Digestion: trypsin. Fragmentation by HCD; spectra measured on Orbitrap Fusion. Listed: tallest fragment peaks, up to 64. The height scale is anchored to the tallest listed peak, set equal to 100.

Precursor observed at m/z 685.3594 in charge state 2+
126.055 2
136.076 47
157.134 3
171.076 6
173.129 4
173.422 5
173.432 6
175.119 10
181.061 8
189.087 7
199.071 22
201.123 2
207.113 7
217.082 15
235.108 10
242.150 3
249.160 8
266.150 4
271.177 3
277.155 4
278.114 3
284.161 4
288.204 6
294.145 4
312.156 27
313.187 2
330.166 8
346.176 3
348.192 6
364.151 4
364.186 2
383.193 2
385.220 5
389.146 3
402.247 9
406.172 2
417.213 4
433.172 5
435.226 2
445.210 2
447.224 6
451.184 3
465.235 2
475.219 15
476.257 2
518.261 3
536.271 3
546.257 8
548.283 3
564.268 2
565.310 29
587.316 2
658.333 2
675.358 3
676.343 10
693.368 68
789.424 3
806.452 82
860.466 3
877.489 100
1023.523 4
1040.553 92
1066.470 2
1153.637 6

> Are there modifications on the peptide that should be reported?
Nope.

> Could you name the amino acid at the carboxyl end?
It is arginine (R).

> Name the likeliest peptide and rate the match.
ESIYAIQYNIR
Estimated confidence: almost certain

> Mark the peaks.
136.076	immonium Y
173.129	int. SI-CO
175.119	y(1)
189.087	a(2)
199.071	b(2)-H2O
201.123	int. SI
207.113	int. YA-CO
217.082	b(2)
235.108	int. YA
242.150	int. IQ
249.160	int. IY-CO
271.177	y(2)-NH3
277.155	int. IY
278.114	int. YN
288.204	y(2)
312.156	b(3)-H2O
313.187	int. AIQ
330.166	b(3)
346.176	int. SIY-H2O
348.192	int. IYA
364.186	int. SIY
385.220	y(3)-NH3
402.247	y(3)
406.172	int. QYN
435.226	int. SIYA
475.219	b(4)-H2O
536.271	a(5)
546.257	b(5)-H2O
548.283	y(4)-NH3
564.268	b(5)
565.310	y(4)
693.368	y(5)
789.424	y(6)-NH3
806.452	y(6)
860.466	y(7)-NH3
877.489	y(7)
1023.523	y(8)-NH3
1040.553	y(8)
1153.637	y(9)

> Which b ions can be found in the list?
b2, b3 and b5.